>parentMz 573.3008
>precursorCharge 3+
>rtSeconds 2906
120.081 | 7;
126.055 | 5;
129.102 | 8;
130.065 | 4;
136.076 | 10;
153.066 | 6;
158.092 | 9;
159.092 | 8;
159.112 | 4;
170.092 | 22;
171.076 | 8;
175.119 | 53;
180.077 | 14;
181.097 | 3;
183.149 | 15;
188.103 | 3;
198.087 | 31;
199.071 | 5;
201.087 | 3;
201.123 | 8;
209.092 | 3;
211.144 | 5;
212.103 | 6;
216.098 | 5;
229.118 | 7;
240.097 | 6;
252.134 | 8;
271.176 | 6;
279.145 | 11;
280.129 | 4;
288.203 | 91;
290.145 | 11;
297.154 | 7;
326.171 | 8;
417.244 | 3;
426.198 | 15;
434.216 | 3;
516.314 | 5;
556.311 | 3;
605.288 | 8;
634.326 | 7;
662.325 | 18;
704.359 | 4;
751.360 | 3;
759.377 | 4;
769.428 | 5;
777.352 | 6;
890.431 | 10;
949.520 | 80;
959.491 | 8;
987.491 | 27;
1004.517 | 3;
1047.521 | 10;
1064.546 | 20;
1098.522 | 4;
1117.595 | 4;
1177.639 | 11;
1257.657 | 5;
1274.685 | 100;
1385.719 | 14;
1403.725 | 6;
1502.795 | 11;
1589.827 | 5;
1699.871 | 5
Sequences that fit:
- QSVEPLDYNRVEIR	99%
PTMs: none
Molecular formula: C74H120N22O25
Monoisotopic mass: 1716.8795 Da
Error: +0.6 ppm
Share of listed intensity explained: 70%
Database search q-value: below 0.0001
From protein: Acceptor oxidoreductase, alpha subunit (BG04_1031, A0A0B6ARH1)
Species: Priestia megaterium
Measured neutral mass: 1716.881 Da
Residues the ladder does not order: Y8-R10
Labelled peaks:
m/z 136.076: immonium Y
m/z 158.092: y1-NH3
m/z 175.119: y1
m/z 183.149: int PL-CO
m/z 188.103: a2
m/z 198.087: b2-H2O
m/z 199.071: b2-NH3
m/z 201.123: int VE-CO
m/z 211.144: int PL
m/z 216.098: b2
m/z 229.118: int VE
m/z 271.176: y2-NH3
m/z 288.203: y2
m/z 297.154: b3-H2O
m/z 326.171: int VEP
m/z 417.244: y3
m/z 426.198: b4-H2O
m/z 434.216: int YNR
m/z 516.314: y4
m/z 751.360: b7-H2O
m/z 759.377: int PLDYNR
m/z 769.428: y6-NH3
m/z 949.520: y7
m/z 1047.521: y8-NH3
m/z 1064.546: y8
m/z 1177.639: y9
m/z 1257.657: y10-NH3
m/z 1274.685: y10
m/z 1385.719: y11-H2O
m/z 1403.725: y11
m/z 1502.795: y12
m/z 1589.827: y13

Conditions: Material from Priestia megaterium NBRC 15308 = ATCC 14581 was analysed. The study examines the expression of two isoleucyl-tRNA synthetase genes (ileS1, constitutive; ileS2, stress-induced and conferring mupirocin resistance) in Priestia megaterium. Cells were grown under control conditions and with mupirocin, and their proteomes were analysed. The sample: strain: NBRC 15308 (ATCC 14581). Enzymatic digestion was performed using trypsin. Spectra were acquired on Q Exactive.